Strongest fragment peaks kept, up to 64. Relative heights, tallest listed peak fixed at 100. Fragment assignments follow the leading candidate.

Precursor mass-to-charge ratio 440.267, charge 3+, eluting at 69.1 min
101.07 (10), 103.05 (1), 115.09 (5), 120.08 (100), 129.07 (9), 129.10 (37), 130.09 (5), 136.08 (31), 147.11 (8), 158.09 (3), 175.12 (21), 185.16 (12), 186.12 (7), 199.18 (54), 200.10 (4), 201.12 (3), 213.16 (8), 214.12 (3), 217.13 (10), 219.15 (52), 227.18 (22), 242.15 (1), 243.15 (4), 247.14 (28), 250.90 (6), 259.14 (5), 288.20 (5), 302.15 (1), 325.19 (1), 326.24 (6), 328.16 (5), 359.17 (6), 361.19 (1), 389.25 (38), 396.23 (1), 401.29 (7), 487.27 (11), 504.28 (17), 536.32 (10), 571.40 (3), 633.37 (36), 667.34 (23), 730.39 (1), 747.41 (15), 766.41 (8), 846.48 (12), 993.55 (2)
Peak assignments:
| m/z | ion |
|---|---|
| 147.11 | y1 |
| 389.25 | y4 |
| 536.32 | y5 |
| 633.37 | y6 |
| 747.41 | y7 |
| 846.48 | y8 |
| 993.55 | y9 |
| 227.18 | b2 |
| 326.24 | b3 |
| 129.10 | y1-H2O |
| 130.09 | y1-NH3 |
| 730.39 | y7-NH3 |
| 199.18 | a2 |
| 185.16 | internal LV-CO |
| 186.12 | internal GK |
| 213.16 | internal LV |
| 214.12 | internal VN |
| 219.15 | internal VF-CO |
| 243.15 | internal GGK |
| 247.14 | internal VF |
| 302.15 | internal PFG |
| 359.17 | internal NPF |
| 361.19 | internal FVN |
| 487.27 | internal PFGGK |
| 120.08 | imm. F |
Plausible peptides:
- LLVFVNPFGGKK	confident
Matched intensity: 73%
Bond coverage: 8 of 11
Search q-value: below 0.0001
Neutral mass: 1317.779 Da

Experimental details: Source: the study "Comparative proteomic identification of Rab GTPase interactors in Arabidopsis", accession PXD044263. Organism: Arabidopsis thaliana. Experimental condition: strain: Col-0; material: roots; treatment: naphthyl acetic acid; dose: 5 µM; time: 3 days after treatment (17 days growth); medium: 0.3x Murashige and Skoog, 1% sucrose, liquid; extract: anti-GFP co-immunoprecipitation of crosslinked microsomes. The peptides result from digestion with trypsin. Instrument = Q Exactive.